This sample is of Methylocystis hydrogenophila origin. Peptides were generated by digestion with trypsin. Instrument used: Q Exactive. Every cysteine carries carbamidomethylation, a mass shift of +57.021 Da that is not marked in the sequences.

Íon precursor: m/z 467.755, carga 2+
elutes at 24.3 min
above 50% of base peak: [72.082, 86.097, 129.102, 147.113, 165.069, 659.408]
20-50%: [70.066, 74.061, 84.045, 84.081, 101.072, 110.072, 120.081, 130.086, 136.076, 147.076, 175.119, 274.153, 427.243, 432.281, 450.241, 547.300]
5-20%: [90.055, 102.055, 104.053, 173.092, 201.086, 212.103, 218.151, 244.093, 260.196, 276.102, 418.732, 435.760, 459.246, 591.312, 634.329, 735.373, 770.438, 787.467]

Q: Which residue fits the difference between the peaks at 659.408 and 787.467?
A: Peak-to-peak difference 128.059; matches glutamine (Q), residue mass 128.059.

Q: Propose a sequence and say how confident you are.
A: M(+15.99)QGAVATLK, probability 99%

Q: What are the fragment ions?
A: 147.113 y1 +K; 260.196 y2 +L; 432.281 y4 +AT; 659.408 y7 +GAV; 787.467 y8 +Q; 276.102 b2 +M(+15.99)Q; 129.102 y1-H2O; 130.086 y1-NH3; 770.438 y8-NH3; 212.103 b2-CH4SO; 459.246 parent-NH3++; 72.082 immonium V; 74.061 immonium T; 84.045 immonium Q-NH3; 84.081 immonium K-NH3; 86.097 immonium L/I; 101.072 immonium Q; 104.053 immonium M

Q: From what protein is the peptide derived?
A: Ribosome-recycling factor (frr, A0A9W6GVJ0, Methylocystis echinoides), residues 14 to 22 (not unique: other genes encoding it, 1).

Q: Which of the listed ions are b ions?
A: b2.

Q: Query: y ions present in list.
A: y1, y2, y4, y7 and y8.

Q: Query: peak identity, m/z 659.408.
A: Identity of m/z 659.408: y7 - the last 7 residues (GAVATLK), charge 1+.